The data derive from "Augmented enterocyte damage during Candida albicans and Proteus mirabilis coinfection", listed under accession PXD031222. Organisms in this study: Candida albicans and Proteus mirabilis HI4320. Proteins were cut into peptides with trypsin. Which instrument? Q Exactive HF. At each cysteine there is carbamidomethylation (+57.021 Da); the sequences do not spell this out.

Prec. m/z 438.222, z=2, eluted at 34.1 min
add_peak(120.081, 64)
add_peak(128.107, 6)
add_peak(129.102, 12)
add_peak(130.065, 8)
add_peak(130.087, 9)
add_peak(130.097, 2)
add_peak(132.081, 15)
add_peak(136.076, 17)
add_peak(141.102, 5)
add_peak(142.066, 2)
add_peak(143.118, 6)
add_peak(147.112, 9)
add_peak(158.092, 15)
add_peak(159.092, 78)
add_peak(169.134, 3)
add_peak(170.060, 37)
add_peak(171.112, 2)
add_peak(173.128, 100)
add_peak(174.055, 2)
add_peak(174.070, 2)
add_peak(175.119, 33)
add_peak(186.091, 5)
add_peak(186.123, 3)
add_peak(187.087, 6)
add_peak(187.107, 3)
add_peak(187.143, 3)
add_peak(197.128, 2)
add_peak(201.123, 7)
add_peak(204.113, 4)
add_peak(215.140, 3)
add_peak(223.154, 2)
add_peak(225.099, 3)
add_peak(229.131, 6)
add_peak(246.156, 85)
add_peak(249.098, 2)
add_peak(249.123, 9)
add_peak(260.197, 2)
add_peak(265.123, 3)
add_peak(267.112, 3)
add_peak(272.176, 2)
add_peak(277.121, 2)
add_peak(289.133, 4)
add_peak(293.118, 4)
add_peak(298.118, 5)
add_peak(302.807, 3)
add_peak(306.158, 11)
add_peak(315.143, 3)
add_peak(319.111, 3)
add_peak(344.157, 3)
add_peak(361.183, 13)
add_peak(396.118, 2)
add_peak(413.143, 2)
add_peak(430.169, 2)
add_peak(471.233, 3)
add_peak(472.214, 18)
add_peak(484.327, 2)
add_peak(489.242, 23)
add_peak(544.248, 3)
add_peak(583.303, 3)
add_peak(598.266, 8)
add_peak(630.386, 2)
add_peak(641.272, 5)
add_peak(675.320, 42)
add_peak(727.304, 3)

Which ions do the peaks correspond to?
y(1) 175.12
y(2) 246.16
y(3) 361.18
y(4) 489.24
y(5) 675.32
b(2) 201.12
y(1)-NH3 158.09
y(2)-NH3 229.13
y(3)-NH3 344.16
y(4)-H2O 471.23
y(4)-NH3 472.21
a(2) 173.13
int. WQ 315.14
int. WQD 430.17
imm W 159.09

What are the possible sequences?
SLWQDAR
Posterior probability: 99%
Lower-ranked matches: nothing close

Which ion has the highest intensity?
Assignment for m/z 173.128: a(2), i.e. the first 2 residues (SL), charge 1+, minus CO.

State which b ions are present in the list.
b2.

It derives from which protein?
Oligopeptide transport system permease protein OppC (oppC, B4EXA8, Proteus mirabilis), residues 24 to 30.